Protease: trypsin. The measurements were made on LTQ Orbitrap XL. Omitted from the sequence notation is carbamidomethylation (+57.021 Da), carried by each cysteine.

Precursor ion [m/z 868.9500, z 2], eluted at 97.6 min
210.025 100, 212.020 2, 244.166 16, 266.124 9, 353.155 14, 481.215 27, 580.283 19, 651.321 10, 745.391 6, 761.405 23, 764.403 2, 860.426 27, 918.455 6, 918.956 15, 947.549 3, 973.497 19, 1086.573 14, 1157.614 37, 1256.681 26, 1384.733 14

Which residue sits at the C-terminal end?
Lysine (K).

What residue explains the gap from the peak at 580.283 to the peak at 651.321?
The gap amounts to 71.038; the matching residue is alanine (A) at residue mass 71.037.

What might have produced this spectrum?
NTHQVALLDAATSGNPK 0.99

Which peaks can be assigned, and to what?
1157.61 y(12) | 481.22 b(4) | 1256.68 y(13) | 761.41 y(15)++ | 973.50 y(10) | 580.28 b(5) | 244.17 y(2) | 1086.57 y(11) | 353.16 b(3) | 1384.73 y(14) | 651.32 b(6) | 266.12 int HQ | 745.39 y(8) | 764.40 b(7)

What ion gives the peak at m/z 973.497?
m/z 973.497 is assigned as y(10), that is, the last 10 residues (LDAATSGNPK), charge 1+.

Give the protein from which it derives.
Dihydroorotase (pyrC, Q88NW7), residues 226 to 242.